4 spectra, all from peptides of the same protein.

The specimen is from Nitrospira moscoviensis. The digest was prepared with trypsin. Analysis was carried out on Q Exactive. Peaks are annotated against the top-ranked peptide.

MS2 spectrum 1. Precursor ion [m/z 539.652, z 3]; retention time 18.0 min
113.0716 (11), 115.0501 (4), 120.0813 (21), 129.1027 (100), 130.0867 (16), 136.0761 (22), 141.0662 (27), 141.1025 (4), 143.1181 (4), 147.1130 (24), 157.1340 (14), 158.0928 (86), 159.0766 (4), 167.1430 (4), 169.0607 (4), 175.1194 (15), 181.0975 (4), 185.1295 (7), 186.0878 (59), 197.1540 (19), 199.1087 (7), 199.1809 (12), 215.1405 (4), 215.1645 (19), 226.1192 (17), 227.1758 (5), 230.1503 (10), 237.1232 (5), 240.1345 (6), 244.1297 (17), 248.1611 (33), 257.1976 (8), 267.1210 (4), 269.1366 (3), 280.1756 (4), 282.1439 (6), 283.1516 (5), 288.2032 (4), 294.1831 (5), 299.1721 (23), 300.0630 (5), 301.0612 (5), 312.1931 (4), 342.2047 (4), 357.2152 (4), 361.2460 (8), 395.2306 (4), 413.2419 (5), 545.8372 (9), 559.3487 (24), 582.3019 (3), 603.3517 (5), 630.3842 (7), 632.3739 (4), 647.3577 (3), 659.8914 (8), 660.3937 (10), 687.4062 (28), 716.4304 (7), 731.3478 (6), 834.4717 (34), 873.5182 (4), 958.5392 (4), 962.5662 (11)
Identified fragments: y1+ = 147.1130, y2+ = 248.1611, y3+ = 361.2460, y5+ = 559.3487, y5++ = 280.1756, y6+ = 630.3842, y7+ = 687.4062, y8+ = 834.4717, y9+ = 962.5662, y10++ = 545.8372, y11++ = 603.3517, y12++ = 659.8914, y13++ = 716.4304, b2+ = 186.0878, b3+ = 299.1721, y1-H2O+ = 129.1027, y1-NH3+ = 130.0867, y2-H2O+ = 230.1503, b2-NH3+ = 169.0607, b3-NH3+ = 282.1439, b4-NH3+ = 395.2306, a2+ = 158.0928, int AI-CO = 157.1340, int PT-H2O = 181.0975, int AI = 185.1295, int PT = 199.1087, int IL-CO = 199.1809, int TI = 215.1405, int GAP = 226.1192, int IL = 227.1758, int DK = 244.1297, int KK = 257.1976, int PTI-H2O = 294.1831, int PTI = 312.1931, int ILD = 342.2047, int LDK = 357.2152, int AILD = 413.2419, imm(F) = 120.0813, y12++ iso1 = 660.3937
Peptide candidates:
  NAILDKKFGAPTITK - 0.99

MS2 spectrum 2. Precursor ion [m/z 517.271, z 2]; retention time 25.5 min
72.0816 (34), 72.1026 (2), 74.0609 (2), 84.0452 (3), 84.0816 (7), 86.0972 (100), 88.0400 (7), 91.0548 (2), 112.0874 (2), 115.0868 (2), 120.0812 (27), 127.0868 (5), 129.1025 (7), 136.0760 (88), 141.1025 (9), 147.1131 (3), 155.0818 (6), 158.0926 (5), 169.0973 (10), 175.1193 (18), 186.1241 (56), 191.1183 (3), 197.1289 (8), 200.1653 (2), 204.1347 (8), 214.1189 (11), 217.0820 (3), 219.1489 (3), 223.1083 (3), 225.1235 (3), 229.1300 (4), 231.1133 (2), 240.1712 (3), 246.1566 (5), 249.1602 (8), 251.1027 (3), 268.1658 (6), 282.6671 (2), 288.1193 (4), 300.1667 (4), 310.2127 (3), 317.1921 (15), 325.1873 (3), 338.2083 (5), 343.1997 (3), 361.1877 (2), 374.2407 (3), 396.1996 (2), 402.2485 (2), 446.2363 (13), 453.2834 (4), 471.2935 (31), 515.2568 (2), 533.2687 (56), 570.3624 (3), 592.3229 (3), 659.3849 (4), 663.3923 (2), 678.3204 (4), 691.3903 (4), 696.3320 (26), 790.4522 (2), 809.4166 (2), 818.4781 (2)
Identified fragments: y1+ = 175.1193, y2+ = 246.1566, y3+ = 317.1921, y4+ = 446.2363, y5+ = 533.2687, y6+ = 696.3320, y7+ = 809.4166, b2+ = 225.1235, b3+ = 338.2083, y1-NH3+ = 158.0926, y2-NH3+ = 229.1300, y3-NH3+ = 300.1667, y5-H2O+ = 515.2568, y6-H2O+ = 678.3204, a1+ = 84.0452, a2+ = 197.1289, a3+ = 310.2127, int SE = 217.0820, int YS-CO = 223.1083, int YS = 251.1027, int SEA = 288.1193, imm(L/I) = 86.0972, imm(R-NH3) = 112.0874, imm(Y) = 136.0760
Peptide candidates:
  (-17.03)-QLLYSEAAR - 0.99
Probable co-eluting peptide: NVFTVPGIGK, charge 2, m/z 516.30; its peaks: y1+ = 147.1131, y2+ = 204.1347, b2+ = 214.1189, b3+ = 361.1877, y4+ = 374.2407, y5+ = 471.2935, y6+ = 570.3624, y8+ = 818.4781

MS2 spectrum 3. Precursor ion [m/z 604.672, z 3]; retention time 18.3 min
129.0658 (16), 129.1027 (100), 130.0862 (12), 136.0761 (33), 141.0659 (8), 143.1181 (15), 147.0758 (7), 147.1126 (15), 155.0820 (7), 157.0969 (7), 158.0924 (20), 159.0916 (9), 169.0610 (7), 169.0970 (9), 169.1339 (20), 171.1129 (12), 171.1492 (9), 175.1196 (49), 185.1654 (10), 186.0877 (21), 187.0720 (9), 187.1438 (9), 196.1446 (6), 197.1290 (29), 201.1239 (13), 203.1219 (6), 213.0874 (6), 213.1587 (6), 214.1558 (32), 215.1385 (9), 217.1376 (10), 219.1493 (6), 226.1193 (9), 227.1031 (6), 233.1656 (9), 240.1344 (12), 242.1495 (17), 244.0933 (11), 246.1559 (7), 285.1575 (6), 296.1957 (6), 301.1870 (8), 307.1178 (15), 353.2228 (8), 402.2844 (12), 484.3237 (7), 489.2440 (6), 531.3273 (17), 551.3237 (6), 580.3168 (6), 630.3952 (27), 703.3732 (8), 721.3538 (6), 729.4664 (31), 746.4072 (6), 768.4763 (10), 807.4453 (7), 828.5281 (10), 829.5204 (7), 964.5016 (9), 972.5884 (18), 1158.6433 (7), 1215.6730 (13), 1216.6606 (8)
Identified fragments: y1+ = 175.1196, y3+ = 402.2844, y4+ = 531.3273, y5+ = 630.3952, y6+ = 729.4664, y7+ = 828.5281, y9+ = 972.5884, y10++ = 551.3237, y11+ = 1158.6433, y12+ = 1215.6730, b2+ = 242.1495, y1-NH3+ = 158.0924, b6-NH3+ = 580.3168, a2+ = 214.1558, int AGG = 186.0877, int GGE = 244.0933, int VAN = 285.1575
Peptide candidates:
  QIVANAGGEGSVVVEKVR - 0.99

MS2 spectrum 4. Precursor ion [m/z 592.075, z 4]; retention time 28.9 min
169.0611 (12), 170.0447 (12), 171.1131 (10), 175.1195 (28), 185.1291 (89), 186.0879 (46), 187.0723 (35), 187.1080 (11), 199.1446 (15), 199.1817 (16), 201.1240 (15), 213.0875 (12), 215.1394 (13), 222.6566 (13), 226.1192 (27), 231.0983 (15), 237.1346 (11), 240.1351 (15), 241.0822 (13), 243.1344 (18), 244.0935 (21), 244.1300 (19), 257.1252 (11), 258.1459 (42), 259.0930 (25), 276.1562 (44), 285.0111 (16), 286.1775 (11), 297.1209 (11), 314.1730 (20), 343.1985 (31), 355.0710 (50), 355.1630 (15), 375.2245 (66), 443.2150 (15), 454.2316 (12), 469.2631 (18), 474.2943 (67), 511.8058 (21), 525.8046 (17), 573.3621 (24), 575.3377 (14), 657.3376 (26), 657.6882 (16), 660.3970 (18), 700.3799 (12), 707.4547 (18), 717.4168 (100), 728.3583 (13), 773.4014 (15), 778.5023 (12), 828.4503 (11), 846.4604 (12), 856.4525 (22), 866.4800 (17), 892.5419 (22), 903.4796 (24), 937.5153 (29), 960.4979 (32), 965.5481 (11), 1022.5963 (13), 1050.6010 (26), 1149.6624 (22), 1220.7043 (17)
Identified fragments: y2+ = 276.1562, y3+ = 375.2245, y4+ = 474.2943, y5+ = 573.3621, y6+ = 660.3970, y7+ = 717.4168, y8+ = 846.4604, y9+ = 903.4796, y10+ = 960.4979, b2+ = 185.1291, b3+ = 314.1730, b4+ = 443.2150, b8+ = 937.5153, b8++ = 469.2631, b9+ = 1050.6010, b9++ = 525.8046, b10+ = 1149.6624, b10++ = 575.3377, b11+ = 1220.7043, y2-H2O+ = 258.1459, y8-H2O+ = 828.4503, a3+ = 286.1775, a9+ = 1022.5963, int GE-H2O = 169.0611, int VA = 171.1131, int AN = 186.0879, int GE = 187.0723, int SV = 187.1080, int VV = 199.1446, int LE-CO = 215.1394, int GSV-H2O = 226.1192, int EE-CO = 231.0983, int EE-H2O = 241.0822, int LE = 243.1344, int GGE = 244.0935, int GSV = 244.1300, int ANA = 257.1252, int EE = 259.0930, int GSVV = 343.1985, int PIRQIV = 707.4547
Peptide candidates:
  ALEEPIRQIVANAGGEGSVVVEK - 0.99

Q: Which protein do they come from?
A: Chaperonin GroEL (groEL, A0A0K2G9S5).

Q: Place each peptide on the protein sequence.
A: QLLYSEAAR (4-12), NAILDKKFGAPTITK (36-50), ALEEPIRQIVANAGGEGSVVVEK (444-466), QIVANAGGEGSVVVEKVR (451-468).

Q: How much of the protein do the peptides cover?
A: Residue count: 49 covered of 545 total (9%).